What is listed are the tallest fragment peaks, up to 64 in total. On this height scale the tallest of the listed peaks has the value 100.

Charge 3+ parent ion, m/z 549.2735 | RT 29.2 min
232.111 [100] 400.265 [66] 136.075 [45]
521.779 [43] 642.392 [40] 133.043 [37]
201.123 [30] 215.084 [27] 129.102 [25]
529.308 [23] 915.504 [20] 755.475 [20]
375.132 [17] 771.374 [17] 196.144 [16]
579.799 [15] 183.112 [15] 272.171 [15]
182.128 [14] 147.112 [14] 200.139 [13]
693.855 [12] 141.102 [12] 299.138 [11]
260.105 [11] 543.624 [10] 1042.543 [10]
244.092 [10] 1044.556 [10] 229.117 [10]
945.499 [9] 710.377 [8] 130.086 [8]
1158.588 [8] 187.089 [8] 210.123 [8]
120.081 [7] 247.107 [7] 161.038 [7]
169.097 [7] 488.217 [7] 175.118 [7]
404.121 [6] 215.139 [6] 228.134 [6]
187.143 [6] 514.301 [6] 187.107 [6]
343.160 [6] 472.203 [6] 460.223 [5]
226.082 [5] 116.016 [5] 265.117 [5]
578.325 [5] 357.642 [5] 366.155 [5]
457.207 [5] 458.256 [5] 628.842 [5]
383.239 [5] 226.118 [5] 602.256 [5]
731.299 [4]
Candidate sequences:
* C[Carbamidomethyl]VDINEC[Carbamidomethyl]LLEPRK (99%)
Modified residues: carbamidomethylation on C1 and carbamidomethylation on C7
Calculated monoisotopic mass: 1644.7964 Da
Precursor mass error: +1.4 ppm
Matched intensity: 60%
Cleavages seen: 10 of 12
From protein: Fibrillin-1 (FBN1, P35555)
Organism: Homo sapiens
Order taken from the database: C1-V2, P11-R12
Ion assignments:
y1: 147.112
y3: 400.265
y4: 529.308
y5: 642.392
y6: 755.475
y7: 915.504
y7(2+): 458.256
y8: 1044.556
y9: 1158.588
y9(2+): 579.799
y11(2+): 693.855
b2: 260.105
b3: 375.132
b4: 488.217
b5: 602.256
b6: 731.299
y1-H2O: 129.102
y1-NH3: 130.086
y3-NH3: 383.239
a1: 133.043
a2: 232.111
a4: 460.223
IN-CO internal: 200.139
DI-CO internal: 201.123
NE-H2O internal: 226.082
IN internal: 228.134
DI internal: 229.117
NE internal: 244.092
DIN internal: 343.160
NEC[Carbamidomethyl] internal: 404.121
DINE internal: 472.203

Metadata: Material from Homo sapiens was analysed. Sample details: material: urine; clinical group: healthy; extract: protein fraction (ultrafiltration retentate, digested); fraction: fraction 6; method: LC-MS/MS, Q Exactive. Method used for fragmentation: HCD.